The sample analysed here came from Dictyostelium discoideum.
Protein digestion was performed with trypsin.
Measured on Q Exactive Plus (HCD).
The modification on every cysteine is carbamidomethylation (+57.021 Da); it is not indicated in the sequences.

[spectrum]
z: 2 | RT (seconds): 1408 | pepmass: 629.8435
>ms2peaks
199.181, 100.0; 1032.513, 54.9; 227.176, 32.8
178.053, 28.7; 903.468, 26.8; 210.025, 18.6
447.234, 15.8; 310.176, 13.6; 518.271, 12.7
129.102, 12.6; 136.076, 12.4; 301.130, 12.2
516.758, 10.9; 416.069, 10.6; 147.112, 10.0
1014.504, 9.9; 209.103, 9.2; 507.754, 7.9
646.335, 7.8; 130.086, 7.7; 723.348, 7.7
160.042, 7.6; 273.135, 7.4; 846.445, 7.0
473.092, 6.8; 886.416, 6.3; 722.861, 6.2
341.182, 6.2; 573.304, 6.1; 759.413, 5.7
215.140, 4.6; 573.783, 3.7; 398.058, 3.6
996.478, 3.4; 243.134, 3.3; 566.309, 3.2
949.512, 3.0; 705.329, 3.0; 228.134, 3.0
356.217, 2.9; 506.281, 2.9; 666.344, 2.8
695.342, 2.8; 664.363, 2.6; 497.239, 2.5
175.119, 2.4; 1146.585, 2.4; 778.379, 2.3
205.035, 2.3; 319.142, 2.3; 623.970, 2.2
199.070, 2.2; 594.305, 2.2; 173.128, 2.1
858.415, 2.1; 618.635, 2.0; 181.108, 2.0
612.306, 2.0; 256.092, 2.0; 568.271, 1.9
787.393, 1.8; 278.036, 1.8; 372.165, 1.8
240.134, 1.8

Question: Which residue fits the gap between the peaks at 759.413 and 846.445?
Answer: The spacing comes out at 87.032. That corresponds to serine (S), residue mass 87.032.

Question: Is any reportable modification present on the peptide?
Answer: No, none.

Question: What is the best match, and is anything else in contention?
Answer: LIEGSLQAHYK (firm)

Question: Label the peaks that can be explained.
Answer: 129.10 [y_1-H2O] | 130.09 [y_1-NH3] | 136.08 [Imm-Y] | 147.11 [y_1] | 181.11 [AH-CO internal] | 199.18 [a_2] | 209.10 [AH internal] | 215.14 [IE-CO internal] | 227.18 [b_2] | 243.13 [IE internal] | 273.14 [HY-CO internal] | 301.13 [HY internal] | 310.18 [y_2] | 356.22 [b_3] | 372.17 [AHY internal] | 447.23 [y_3] | 507.75 [y_9-H2O 2+] | 516.76 [y_9 2+] | 518.27 [y_4] | 573.30 [y_10 2+] | 646.34 [y_5] | 759.41 [y_6] | 846.45 [y_7] | 903.47 [y_8] | 949.51 [b_9] | 1014.50 [y_9-H2O] | 1032.51 [y_9]

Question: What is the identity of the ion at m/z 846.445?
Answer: The ion y_7 gives the peak at m/z 846.445; it corresponds to the last 7 residues (SLQAHYK), charge 1+.

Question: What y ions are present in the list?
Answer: y1, y2, y3, y4, y5, y6, y7, y8, y9 and y10.

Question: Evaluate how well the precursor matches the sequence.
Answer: The expected m/z is 629.8431, making the error +0.6 ppm.